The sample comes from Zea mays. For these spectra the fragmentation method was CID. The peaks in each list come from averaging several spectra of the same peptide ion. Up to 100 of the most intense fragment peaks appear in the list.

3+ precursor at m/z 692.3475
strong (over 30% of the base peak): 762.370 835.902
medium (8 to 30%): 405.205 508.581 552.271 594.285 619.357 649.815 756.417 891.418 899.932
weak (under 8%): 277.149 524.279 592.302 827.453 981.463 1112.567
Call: IYQFPQDAGPMAHPIRPH
Confidence: 0.99
Calculated monoisotopic mass: 2074.0207 Da | Intensity explained: 93% | Backbone bonds with an ion: 10 of 17
Peak labels: y14(2+) at 762.370, y15(2+) at 835.902, b3 at 405.205, y5 at 619.357, y16(2+) at 899.932, b4 at 552.271, y6 at 756.417, y16-NH3(2+) at 891.418, y12(2+) at 649.815, y11(2+) at 592.302, y17(2+) at 981.463, a4 at 524.279, b2 at 277.149, y10 at 1112.567, y7 at 827.453